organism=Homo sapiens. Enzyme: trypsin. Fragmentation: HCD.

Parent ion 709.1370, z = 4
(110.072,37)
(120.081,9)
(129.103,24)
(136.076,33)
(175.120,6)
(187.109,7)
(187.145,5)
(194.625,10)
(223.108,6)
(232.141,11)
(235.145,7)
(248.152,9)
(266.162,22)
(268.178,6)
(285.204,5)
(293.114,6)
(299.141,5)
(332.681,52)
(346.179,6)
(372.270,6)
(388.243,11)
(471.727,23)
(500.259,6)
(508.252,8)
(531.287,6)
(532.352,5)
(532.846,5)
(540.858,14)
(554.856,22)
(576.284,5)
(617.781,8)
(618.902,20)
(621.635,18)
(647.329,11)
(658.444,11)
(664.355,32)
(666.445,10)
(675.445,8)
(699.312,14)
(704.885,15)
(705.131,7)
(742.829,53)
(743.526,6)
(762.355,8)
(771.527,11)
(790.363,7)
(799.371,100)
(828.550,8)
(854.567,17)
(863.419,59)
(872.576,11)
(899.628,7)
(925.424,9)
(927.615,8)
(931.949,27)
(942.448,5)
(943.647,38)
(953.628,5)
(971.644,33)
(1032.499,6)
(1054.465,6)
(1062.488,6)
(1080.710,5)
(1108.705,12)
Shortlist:
1. KRLFLLTVHKLSYYEYDFERGR	confident, 99%
Modifications: none | Elemental formula: C133H201N35O34 | Precursor mass error: +4.0 ppm | Source protein: Tyrosine-protein kinase BTK (BTK, Q06187) | Protein positions: 27-48 | Stretches of unproven order: K1-R2, L3-L5, Y14-E15, Y16-D17, F18-E19
Peak labels: 175.120 y(1), 232.141 y(2), 388.243 y(3), 194.625 y(3)^2+, 664.355 y(5), 332.681 y(5)^2+, 942.448 y(7), 471.727 y(7)^2+, 617.781 y(9)^2+, 699.312 y(10)^2+, 742.829 y(11)^2+, 799.371 y(12)^2+, 863.419 y(13)^2+, 931.949 y(14)^2+, 621.635 y(14)^3+, 285.204 b(2), 658.444 b(5), 771.527 b(6), 872.576 b(7), 971.644 b(8), 1108.705 b(9), 554.856 b(9)^2+, 618.902 b(10)^2+, 675.445 b(11)^2+, 500.259 y(4)-NH3, 647.329 y(5)-NH3, 762.355 y(6)-NH3, 925.424 y(7)-NH3, 1054.465 y(8)-NH3, 790.363 y(12)-H2O^2+, 268.178 b(2)-NH3, 854.567 b(7)-H2O, 953.628 b(8)-H2O, 666.445 b(11)-H2O^2+, 943.647 a(8), 1080.710 a(9), 704.885 p-NH3^4+, 266.162 int(HK), 293.114 int(YE), 110.072 imm(H), 120.081 imm(F), 136.076 imm(Y), 705.131 p-NH3^4+ M+1